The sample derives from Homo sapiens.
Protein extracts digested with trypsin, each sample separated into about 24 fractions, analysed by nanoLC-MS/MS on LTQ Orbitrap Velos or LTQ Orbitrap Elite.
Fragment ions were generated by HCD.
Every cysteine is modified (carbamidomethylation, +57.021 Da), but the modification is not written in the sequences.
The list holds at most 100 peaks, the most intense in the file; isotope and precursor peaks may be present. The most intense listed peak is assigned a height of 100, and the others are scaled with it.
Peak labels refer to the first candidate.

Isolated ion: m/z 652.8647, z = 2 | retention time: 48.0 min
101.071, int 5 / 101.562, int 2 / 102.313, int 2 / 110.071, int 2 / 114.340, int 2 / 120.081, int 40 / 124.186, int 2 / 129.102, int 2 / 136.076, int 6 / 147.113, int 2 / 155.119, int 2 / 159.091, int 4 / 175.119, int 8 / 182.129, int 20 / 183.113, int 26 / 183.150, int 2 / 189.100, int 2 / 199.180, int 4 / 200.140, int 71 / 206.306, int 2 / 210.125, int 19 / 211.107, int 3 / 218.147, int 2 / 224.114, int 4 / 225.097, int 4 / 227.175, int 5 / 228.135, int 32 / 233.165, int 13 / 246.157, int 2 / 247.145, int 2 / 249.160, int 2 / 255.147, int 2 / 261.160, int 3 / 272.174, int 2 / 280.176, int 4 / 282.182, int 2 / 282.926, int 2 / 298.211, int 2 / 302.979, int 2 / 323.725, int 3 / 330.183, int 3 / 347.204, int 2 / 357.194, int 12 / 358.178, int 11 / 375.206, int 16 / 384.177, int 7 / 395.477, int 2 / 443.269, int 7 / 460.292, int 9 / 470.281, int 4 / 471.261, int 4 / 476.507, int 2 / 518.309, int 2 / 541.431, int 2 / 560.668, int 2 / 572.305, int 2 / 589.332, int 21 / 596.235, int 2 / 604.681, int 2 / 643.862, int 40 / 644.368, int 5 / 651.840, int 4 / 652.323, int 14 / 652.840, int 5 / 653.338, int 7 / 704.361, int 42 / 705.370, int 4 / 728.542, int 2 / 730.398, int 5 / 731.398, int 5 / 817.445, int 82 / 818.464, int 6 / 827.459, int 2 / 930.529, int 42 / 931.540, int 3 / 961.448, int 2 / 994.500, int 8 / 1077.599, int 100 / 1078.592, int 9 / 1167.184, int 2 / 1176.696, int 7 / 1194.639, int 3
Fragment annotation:
- 101.071: a1+
- 120.081: F immonium
- 175.119: y1+
- 199.180: int(IL-CO)
- 200.140: a2+
- 210.125: b2-H2O+
- 211.107: b2-NH3+
- 227.175: int(IL)
- 228.135: b2+
- 233.165: int(FI-CO)
- 246.157: y2+
- 247.145: int(VF)
- 261.160: int(FI)
- 330.183: y3-NH3+
- 347.204: y3+
- 357.194: b3-H2O+
- 358.178: b3-NH3+
- 375.206: b3+
- 443.269: y4-NH3+
- 460.292: y4+
- 470.281: b4-H2O+
- 471.261: b4-NH3+
- 572.305: y5-NH3+
- 589.332: y5+
- 643.862: precursor-H2O++
- 644.368: precursor-H2O++ iso1
- 704.361: y6+
- 705.370: y6+ iso1
- 817.445: y7+
- 930.529: y8+
- 931.540: y8+ iso1
- 1077.599: y9+
Candidates, best first:
  QVFILDELTAR (confidence 0.99)
Mods: none
Matched intensity: 74%
Bonds covered: 9 of 10
Source protein: Thyroglobulin (TG, P01266)
Position in protein: 1318-1328
Taxon: Homo sapiens
Neutral mass: 1303.715 Da
Stretches of unproven order: Q1-V2